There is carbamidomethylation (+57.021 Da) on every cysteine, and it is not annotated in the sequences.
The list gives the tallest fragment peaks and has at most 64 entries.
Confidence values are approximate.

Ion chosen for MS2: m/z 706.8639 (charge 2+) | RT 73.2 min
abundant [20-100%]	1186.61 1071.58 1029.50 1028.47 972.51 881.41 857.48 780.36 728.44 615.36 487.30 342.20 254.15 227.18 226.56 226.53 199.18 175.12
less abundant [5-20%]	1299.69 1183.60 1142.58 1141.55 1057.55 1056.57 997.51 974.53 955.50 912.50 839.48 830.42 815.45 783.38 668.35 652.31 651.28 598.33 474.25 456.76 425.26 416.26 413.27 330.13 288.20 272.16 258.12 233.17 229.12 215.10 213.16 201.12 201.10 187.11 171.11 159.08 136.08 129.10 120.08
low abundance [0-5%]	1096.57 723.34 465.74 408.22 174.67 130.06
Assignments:
- 120.08: F immonium
- 159.08: b2
- 175.12: y1
- 254.15: b3-H2O
- 272.16: b3
- 615.36: b6-H2O
- 652.31: y5
- 723.34: y6
- 780.36: y7
- 881.41: y8
- 1028.47: y9
- 1141.55: y10
Top hit: GTLLFTGATASW[Dioxidation]R (confidence 0.85)
Theoretical neutral mass: 1411.7096 Da; Explained intensity: 22%; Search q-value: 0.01; Observed mass: 1411.713 Da; Order not shown by the fragments: G1-T2, T9-W12

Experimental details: The sample originates from Fomitopsis pinicola. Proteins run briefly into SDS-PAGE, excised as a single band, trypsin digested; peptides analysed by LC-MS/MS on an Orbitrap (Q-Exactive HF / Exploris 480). The proteins underwent trypsin digestion. Mass spectrometer: Orbitrap Exploris 480.